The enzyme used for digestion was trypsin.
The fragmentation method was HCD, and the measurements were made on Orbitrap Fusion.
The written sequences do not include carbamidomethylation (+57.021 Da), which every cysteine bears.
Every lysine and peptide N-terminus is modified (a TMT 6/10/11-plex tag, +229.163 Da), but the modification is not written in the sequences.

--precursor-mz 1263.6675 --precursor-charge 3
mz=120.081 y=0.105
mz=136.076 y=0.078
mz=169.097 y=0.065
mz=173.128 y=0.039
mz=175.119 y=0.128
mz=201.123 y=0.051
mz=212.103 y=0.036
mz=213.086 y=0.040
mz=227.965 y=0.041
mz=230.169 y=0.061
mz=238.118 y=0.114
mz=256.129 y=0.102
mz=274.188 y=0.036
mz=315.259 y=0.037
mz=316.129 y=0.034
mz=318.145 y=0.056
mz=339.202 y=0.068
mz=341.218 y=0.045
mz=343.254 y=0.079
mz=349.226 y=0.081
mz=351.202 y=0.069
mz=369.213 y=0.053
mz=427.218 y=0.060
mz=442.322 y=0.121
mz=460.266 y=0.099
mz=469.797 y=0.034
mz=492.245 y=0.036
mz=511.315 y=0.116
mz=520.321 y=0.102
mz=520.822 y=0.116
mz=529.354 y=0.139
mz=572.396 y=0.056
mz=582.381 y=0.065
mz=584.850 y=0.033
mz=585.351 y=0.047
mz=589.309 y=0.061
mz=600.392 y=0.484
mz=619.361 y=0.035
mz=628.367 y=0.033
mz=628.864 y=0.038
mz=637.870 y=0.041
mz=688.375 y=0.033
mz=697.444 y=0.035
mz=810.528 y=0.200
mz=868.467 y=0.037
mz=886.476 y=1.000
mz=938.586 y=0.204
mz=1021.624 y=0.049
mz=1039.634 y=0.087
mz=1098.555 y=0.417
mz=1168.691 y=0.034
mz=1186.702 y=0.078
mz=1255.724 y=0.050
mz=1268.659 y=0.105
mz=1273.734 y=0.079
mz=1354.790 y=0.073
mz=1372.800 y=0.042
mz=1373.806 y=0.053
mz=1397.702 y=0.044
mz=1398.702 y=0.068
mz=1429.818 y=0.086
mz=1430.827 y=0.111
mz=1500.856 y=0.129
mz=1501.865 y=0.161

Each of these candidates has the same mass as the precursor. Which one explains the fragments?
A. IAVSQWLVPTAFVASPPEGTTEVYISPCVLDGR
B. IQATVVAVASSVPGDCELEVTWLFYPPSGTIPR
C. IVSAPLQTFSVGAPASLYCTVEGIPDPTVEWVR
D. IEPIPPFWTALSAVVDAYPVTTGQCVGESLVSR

IVSAPLQTFSVGAPASLYCTVEGIPDPTVEWVR, listed as C.

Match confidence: firm
Interpreted peaks: 120.081 (imm F), 136.076 (imm Y), 169.097 (int AP), 173.128 (int SL-CO), 175.119 (y1), 201.123 (int SL), 213.086 (int PD), 230.169 (intact tag), 238.118 (int SAP-H2O), 256.129 (int SAP), 274.188 (y2), 315.259 (a1), 316.129 (int EW), 339.202 (int PLQ), 343.254 (b1), 369.213 (int SAPL), 427.218 (int PTVE), 442.322 (b2), 460.266 (y3), 492.245 (y8-H2O++), 529.354 (b3), 572.396 (a4), 582.381 (b4-H2O), 589.309 (y4), 600.392 (b4), 688.375 (y5), 697.444 (b5), 810.528 (b6), 868.467 (y7-H2O), 886.476 (y7), 938.586 (b7), 1021.624 (b8-H2O), 1039.634 (b8), 1098.555 (y9), 1168.691 (b9-H2O), 1186.702 (b9), 1255.724 (b10-H2O), 1268.659 (y11), 1273.734 (b10), 1354.790 (b11-H2O), 1372.800 (b11), 1373.806 (b11 M+1), 1397.702 (y12), 1398.702 (y12 M+1), 1429.818 (b12), 1430.827 (b12 M+1), 1500.856 (b13), 1501.865 (b13 M+1)